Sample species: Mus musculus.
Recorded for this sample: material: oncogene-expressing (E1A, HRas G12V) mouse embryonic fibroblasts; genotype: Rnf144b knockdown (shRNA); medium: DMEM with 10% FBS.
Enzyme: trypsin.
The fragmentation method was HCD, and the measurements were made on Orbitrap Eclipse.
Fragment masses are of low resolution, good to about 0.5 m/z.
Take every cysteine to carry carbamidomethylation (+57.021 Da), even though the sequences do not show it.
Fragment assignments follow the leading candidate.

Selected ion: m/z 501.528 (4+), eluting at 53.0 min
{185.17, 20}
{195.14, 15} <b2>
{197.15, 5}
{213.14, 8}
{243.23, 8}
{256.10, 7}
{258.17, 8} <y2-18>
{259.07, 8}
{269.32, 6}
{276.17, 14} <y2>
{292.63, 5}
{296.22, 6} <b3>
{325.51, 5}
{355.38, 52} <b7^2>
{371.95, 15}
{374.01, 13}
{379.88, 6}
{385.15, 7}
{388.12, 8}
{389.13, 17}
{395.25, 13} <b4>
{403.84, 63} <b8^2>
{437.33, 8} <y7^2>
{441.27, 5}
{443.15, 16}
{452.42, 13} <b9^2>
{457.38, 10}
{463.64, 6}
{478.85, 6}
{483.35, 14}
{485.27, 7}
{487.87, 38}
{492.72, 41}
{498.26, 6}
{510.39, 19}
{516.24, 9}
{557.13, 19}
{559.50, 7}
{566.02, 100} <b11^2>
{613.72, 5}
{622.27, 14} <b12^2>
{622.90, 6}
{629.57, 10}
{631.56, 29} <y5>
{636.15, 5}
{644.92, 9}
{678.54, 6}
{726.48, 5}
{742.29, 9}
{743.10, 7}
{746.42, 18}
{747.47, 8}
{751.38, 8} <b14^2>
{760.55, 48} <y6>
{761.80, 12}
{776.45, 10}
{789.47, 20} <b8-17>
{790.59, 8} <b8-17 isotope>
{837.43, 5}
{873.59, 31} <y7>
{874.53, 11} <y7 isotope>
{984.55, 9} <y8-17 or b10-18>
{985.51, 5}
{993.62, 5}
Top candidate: HGTVASRPPVQIEELIEK
Estimated confidence: firm
Mods: none
Calculated monoisotopic mass: 2002.0847 Da
Share of listed intensity explained: 50%
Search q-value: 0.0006
From protein: Cytokine receptor-like factor 3 (Crlf3, Q9Z2L7)
Location: 174-191
Protein's organism: Mus musculus